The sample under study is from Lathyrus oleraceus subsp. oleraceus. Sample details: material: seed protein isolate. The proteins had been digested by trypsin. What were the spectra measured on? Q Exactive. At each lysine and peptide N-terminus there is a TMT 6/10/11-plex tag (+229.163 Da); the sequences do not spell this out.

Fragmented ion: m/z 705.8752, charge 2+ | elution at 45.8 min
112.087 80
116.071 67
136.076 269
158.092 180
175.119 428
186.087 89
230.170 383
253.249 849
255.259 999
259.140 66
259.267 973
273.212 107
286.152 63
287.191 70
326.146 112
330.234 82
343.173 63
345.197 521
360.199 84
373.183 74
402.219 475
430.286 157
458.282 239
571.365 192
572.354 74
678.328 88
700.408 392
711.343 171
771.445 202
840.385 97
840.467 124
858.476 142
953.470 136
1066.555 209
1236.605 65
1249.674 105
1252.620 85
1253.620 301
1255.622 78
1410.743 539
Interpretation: N[+0.9840]ILEASYNTR
Match confidence: 0.99
PTMs: deamidation on N1; Chemical formula: C58[13C]4H100N15[15N]O21; Calculated monoisotopic mass: 1409.7353 Da; Matched intensity: 49%; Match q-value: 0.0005; Precursor neutral mass: 1409.736 Da; Residues the ladder does not order: Y7-T9
Matched peaks: 175.119: y1; 711.343: y6; 840.385: y7; 953.470: y8; 1066.555: y9; 345.197: b1; 458.282: b2; 571.365: b3; 700.408: b4; 771.445: b5; 858.476: b6; 158.092: y1-NH3; 259.140: y2-NH3; 373.183: y3-NH3; 840.467: b6-H2O; 430.286: a2; 1410.743: prec; 112.087: imm. R-NH3; 136.076: imm. Y; 230.170: cleaved tag